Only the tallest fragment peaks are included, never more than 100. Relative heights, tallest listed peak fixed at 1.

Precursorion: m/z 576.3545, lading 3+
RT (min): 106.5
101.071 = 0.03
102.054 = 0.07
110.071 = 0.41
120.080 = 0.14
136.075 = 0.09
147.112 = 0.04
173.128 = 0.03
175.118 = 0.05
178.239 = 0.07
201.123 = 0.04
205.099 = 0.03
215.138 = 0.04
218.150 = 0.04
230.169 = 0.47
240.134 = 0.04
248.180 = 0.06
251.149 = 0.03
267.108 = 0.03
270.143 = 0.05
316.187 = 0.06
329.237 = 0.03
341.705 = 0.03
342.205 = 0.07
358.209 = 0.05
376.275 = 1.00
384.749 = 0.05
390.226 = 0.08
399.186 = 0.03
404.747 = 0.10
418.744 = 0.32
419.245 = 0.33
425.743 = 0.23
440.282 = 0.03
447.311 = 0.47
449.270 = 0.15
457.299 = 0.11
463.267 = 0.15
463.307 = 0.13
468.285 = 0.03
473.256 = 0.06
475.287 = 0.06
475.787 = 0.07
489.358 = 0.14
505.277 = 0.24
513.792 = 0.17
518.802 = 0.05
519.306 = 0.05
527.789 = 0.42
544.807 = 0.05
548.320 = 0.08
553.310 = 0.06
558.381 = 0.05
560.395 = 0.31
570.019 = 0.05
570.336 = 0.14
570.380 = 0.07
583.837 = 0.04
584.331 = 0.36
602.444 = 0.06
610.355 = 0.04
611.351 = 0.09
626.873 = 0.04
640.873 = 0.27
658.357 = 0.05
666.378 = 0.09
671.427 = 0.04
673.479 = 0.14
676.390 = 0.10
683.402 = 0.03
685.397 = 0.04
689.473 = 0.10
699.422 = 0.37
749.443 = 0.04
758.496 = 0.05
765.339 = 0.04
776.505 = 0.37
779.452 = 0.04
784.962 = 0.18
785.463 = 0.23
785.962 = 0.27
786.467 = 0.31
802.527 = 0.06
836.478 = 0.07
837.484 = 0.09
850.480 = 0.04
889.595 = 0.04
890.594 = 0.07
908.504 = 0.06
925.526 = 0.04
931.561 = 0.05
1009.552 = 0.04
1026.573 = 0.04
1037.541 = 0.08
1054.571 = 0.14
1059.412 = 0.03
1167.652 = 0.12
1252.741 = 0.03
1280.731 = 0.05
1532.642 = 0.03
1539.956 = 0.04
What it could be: {"(tmt)-ARPELEELLAK(tmt)": "99%"}
Theoretical neutral mass: 1726.0395 Da
Precursor mass error: +1.3 ppm
Cleavages seen: 7 of 10
Fragment assignments: 102.054 Imm-E; 230.169 tag ion; 342.205 b4(2+); 376.275 y1; 440.282 b2-NH3; 447.311 y2; 463.267 b6(2+); 527.789 b7(2+); 560.395 y3; 584.331 b8(2+); 626.873 y9-H2O(2+); 640.873 b9(2+); 666.378 b4-NH3; 673.479 y4; 676.390 b10(2+); 683.402 b4; 779.452 b5-NH3; 802.527 y5; 908.504 b6-NH3; 925.526 b6; 931.561 y6; 1026.573 a7; 1037.541 b7-NH3; 1054.571 b7; 1167.652 b8; 1252.741 y9-H2O; 1280.731 b9
Further peaks fit a co-eluting peptide: (tmt)-VQIEHISSLIK(tmt) (3+), giving 457.299 b2; 489.358 y2; 570.380 b3; 602.444 y3; 689.473 y4; 699.422 b4; 776.505 y5; 836.478 b5; 889.595 y6

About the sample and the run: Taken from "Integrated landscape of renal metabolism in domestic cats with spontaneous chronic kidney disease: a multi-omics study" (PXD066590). The material is from Felis catus. Digestion was done with trypsin. Mass spectrometer used: Orbitrap Fusion Lumos.